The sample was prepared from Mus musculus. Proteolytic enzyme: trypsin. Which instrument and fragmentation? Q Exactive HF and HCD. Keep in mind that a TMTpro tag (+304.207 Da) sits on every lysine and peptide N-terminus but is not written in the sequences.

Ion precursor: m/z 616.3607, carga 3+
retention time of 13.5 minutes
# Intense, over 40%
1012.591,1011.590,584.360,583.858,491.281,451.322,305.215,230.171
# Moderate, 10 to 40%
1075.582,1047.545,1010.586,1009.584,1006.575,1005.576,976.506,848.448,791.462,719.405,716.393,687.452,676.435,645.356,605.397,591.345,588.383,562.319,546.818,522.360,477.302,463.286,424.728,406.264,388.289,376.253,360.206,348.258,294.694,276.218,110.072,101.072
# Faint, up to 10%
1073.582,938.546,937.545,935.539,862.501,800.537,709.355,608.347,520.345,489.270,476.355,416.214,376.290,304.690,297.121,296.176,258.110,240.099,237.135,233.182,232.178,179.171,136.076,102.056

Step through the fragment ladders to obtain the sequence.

The 3+ precursor ion, m/z 616.3607, has neutral mass 1846.060 Da.

y series, C-terminal residue first, counted from water plus a proton (19.018):
y1 451.322: +432.304 = K(+304.21)
y2 588.383: +137.061 = H
y3 687.452: +99.069 = V
y4 800.537: +113.085 = L/I
Gap between the last y ion and the whole peptide (MH+): 1046.53 = unidentified residues

Take a proton (1.007) as the start and read the b series from the N-terminus:
b1 406.264: +405.257 = T with the terminal +304.21
b2 477.302: +71.038 = A
b3 591.345: +114.043 = N
b4 719.405: +128.060 = Q
b5 848.448: +129.043 = E
b6 976.506: +128.058 = Q
b7 1047.545: +71.039 = A

With a calculated mass of 1846.056 Da, TANQEQAIVHK is the matched peptide. The ladders do not distinguish L from I.

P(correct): 90%
Labelled peaks: imm. Q = 101.072; imm. E = 102.056; imm. H = 110.072; y2++ = 294.694; tag ion = 305.215; b1 = 406.264; y1 = 451.322; b2 = 477.302; y2 = 588.383; b3 = 591.345; y3 = 687.452; b4 = 719.405; y4 = 800.537; b5 = 848.448; b6 = 976.506; b7 = 1047.545